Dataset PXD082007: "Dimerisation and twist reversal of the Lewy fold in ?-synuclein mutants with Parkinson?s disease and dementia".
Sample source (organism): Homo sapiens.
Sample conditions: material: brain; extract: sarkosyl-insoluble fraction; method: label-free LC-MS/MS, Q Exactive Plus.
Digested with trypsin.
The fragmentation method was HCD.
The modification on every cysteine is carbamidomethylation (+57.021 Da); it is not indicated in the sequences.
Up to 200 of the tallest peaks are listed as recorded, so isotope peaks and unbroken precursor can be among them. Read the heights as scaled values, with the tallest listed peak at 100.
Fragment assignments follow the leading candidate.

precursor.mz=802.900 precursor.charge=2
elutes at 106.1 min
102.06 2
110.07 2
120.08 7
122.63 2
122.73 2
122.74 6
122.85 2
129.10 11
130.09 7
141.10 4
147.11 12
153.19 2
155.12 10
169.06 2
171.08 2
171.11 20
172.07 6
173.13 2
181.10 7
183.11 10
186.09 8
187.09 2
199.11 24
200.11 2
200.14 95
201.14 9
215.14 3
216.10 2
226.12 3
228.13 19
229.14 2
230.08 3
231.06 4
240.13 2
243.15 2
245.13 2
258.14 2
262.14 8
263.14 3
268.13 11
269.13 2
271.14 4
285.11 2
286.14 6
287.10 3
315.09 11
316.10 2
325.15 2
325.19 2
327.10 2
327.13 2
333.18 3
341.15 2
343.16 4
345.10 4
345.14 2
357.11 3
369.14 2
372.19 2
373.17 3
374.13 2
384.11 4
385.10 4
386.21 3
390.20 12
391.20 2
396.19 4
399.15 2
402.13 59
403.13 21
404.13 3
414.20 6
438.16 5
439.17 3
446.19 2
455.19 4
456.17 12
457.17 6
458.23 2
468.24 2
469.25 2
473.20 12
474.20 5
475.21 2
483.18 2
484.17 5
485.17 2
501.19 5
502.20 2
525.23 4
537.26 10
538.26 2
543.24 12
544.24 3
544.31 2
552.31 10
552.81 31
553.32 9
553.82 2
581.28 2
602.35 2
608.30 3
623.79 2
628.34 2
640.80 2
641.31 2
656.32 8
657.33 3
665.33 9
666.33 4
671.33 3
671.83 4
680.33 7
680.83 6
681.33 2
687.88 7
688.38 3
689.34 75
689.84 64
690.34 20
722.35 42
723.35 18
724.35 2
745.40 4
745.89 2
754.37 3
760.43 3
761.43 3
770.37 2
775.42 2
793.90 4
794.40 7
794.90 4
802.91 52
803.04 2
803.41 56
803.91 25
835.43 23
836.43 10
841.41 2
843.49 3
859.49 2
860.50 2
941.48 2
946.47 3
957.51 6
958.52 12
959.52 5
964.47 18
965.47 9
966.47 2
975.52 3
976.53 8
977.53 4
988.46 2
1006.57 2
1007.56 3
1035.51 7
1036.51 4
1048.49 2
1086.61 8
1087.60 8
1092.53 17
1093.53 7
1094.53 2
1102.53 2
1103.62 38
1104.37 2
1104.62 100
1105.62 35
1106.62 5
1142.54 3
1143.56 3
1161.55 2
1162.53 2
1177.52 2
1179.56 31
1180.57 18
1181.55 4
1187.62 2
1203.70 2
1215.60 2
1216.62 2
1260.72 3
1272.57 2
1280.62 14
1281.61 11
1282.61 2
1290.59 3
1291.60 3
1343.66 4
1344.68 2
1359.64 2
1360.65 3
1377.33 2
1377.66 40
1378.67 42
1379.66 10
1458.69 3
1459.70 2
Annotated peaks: 102.06 immonium E | 120.08 immonium F | 129.10 y1-H2O | 130.09 y1-NH3 | 147.11 y1 | 171.11 internal IG | 181.10 internal PT-H2O | 186.09 internal GGA | 187.09 internal GGA iso1 | 199.11 internal PT | 200.11 internal PT iso1 | 200.14 a2 | 201.14 a2 iso1 | 216.10 internal SGA | 228.13 b2 | 229.14 b2 iso1 | 258.14 y2-H2O | 268.13 internal PTS-H2O | 269.13 internal PTS-H2O iso1 | 286.14 internal PTS | 325.19 b3 | 333.18 y3 | 343.16 internal PTSG | 345.14 internal SGAE | 372.19 y4-H2O | 373.17 y4-NH3 | 390.20 y4 | 391.20 y4 iso1 | 414.20 internal PTSGA | 537.26 y5 | 538.26 y5 iso1 | 543.24 internal PTSGAE | 544.24 internal PTSGAE iso1 | 581.28 y13-H2O²⁺ | 608.30 y6 | 640.80 y14²⁺ | 665.33 y7 | 666.33 y7 iso1 | 680.33 y15-H2O²⁺ | 680.83 y15-H2O²⁺ iso1 | 681.33 y15-H2O²⁺ iso2 | 689.34 y15²⁺ | 689.84 y15²⁺ iso1 | 690.34 y15²⁺ iso2 | 722.35 y8 | 723.35 y8 iso1 | 724.35 y8 iso2 | 770.37 b8 | 835.43 y9 | 836.43 y9 iso1 | 946.47 y10-H2O | 964.47 y10 | 965.47 y10 iso1 | 966.47 y10 iso2 | 1035.51 y11 | 1036.51 y11 iso1 | 1092.53 y12 | 1093.53 y12 iso1 | 1094.53 y12 iso2 | 1161.55 y13-H2O | 1162.53 y13-NH3 | 1179.56 y13 | 1180.57 y13 iso1 | 1215.60 b13 | 1280.62 y14 | 1281.61 y14 iso1 | 1282.61 y14 iso2 | 1359.64 y15-H2O | 1360.65 y15-NH3 | 1377.66 y15 | 1378.67 y15 iso1 | 1379.66 y15 iso2 | 1458.69 b16
Assignment: NIPTSGAEIGGAFGGEK
Reliability: 0.99
Formula: C69H109N19O25 | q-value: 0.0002 | Protein: Alpha-aminoadipic semialdehyde dehydrogenase (ALDH7A1, P49419) | Residues: 484-500 | Taxon: Homo sapiens | Neutral mass: 1603.785 Da | Specificity: one end was not made by the enzyme | Stretches of unproven order: N1-I2, G15-E16